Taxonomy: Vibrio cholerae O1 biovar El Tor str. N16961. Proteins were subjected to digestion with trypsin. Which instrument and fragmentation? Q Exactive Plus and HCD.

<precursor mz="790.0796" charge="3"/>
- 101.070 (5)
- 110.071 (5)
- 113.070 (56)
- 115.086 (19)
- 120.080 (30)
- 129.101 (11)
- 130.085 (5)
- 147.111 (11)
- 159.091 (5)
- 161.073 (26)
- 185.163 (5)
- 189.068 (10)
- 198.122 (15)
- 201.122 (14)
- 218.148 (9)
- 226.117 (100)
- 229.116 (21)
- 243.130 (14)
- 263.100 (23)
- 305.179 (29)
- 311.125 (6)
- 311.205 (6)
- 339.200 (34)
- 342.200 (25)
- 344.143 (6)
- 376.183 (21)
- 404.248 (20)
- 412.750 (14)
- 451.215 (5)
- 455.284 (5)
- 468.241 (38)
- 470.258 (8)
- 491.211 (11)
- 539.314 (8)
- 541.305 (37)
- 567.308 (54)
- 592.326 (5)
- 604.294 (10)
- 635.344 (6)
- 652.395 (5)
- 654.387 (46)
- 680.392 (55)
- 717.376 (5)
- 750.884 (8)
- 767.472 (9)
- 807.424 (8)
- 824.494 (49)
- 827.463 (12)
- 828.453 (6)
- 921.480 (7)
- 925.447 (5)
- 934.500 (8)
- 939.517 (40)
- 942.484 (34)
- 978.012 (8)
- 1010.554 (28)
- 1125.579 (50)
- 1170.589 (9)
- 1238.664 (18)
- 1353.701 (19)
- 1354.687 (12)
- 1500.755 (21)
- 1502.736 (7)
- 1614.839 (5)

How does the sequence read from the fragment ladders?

A precursor at m/z 790.0796 with charge 3+ means a neutral mass of 2367.217 Da.

From the C-terminus, the y series, with water plus one proton (19.018) as its origin:
y1 147.111: +128.093 = K
y2 218.148: +71.037 = A
y3 305.179: +87.031 = S
y4 404.248: +99.069 = V
y5 541.305: +137.057 = H
y6 654.387: +113.082 = L/I
y7 767.472: +113.085 = L/I
y8 824.494: +57.022 = G
y9 939.517: +115.023 = D
y10 1010.554: +71.037 = A
y11 1125.579: +115.025 = D
y12 1238.664: +113.085 = L/I
y13 1353.701: +115.037 = D
y14 1500.755: +147.054 = F
End of the y ladder to MH+: 867.47 = an unresolved gap

Reading, N- to C-terminus: (867.47 Da)FDLDADGLLHVSAK (unresolved stretches are given as masses). Any L could be I.

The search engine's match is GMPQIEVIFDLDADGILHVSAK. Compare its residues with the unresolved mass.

GMPQIEVI accounts for the 867.47 gap (calc. 867.452).
The whole peptide comes to 2367.214 Da, against 2367.217 measured.

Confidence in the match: 99%
Peaks accounted for:
- immonium Q, 101.070
- immonium H, 110.071
- immonium F, 120.080
- y1-18, 129.101
- y1-17, 130.085
- y1, 147.111
- a2, 161.073
- b2, 189.068
- PQ-28 internal, 198.122
- y2-17, 201.122
- y2, 218.148
- PQ internal, 226.117
- EV internal, 229.116
- IE internal, 243.130
- FD internal, 263.100
- y3, 305.179
- PQI internal, 339.200
- IEV internal, 342.200
- DLD internal, 344.143
- IFD internal, 376.183
- y4, 404.248
- y8^2+, 412.750
- IEVI internal, 455.284
- PQIE internal, 468.241
- y9^2+, 470.258
- FDLD internal, 491.211
- y5, 541.305
- PQIEV internal, 567.308
- y6, 654.387
- PQIEVI internal, 680.392
- y14^2+, 750.884
- y7, 767.472
- y15^2+, 807.424
- y8, 824.494
- y17^2+, 921.480
- y9, 939.517
- y18^2+, 978.012
- y10, 1010.554
- y11, 1125.579
- y12, 1238.664
- y13, 1353.701
- y14, 1500.755